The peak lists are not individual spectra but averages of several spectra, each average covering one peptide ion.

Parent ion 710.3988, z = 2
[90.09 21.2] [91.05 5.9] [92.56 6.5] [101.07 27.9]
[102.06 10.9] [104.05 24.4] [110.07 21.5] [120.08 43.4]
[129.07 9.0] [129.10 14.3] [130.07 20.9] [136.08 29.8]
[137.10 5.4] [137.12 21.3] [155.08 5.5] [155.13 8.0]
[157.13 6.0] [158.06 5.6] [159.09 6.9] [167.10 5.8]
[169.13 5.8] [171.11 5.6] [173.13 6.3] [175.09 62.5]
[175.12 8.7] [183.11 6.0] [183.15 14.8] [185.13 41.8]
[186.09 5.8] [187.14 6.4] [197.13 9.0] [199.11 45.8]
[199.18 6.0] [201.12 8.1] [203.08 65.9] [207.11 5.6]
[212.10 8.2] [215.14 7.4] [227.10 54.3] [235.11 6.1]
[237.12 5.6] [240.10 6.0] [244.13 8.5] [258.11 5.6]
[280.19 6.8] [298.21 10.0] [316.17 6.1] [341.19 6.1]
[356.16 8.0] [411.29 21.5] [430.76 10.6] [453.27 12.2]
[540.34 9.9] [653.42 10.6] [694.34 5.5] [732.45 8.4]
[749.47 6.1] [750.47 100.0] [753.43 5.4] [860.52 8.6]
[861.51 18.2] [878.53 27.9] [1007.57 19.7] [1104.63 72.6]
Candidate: MAIPEQPLEILR[Label:13C(6)15N(4)]
Confidence: secure, 99%
Mods: a heavy SILAC label on R12
Formula: C57[13C]6H108N12[15N]4O18S
Explained intensity: 63%
From protein: Hydrogenase-1 large chain (hyaB, P0ACD8)
Location: 557-568
Taxon: Escherichia coli
Stretches of unproven order: M1-A2
Explained peaks: 185.13: y1+ +R[Label:13C(6)15N(4)], 298.21: y2+ +L, 411.29: y3+ +I, 540.34: y4+ +E, 653.42: y5+ +L, 750.47: y6+ +P, 878.53: y7+ +Q, 1007.57: y8+ +E, 1104.63: y9+ +P, 203.08: b2+ +MA, 316.17: b3+ +I, 860.52: y7-H2O+, 861.51: y7-NH3+, 430.76: y7-H2O++, 175.09: a2+, 199.11: int. PE-CO, 227.10: int. PE, 240.10: int. EQ-H2O, 258.11: int. EQ, 453.27: int. PLEI, 694.34: int. PEQPLE, 101.07: Q immonium, 102.06: E immonium, 104.05: M immonium

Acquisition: The sample was sourced from Escherichia coli. The peptide ions were fragmented by HCD.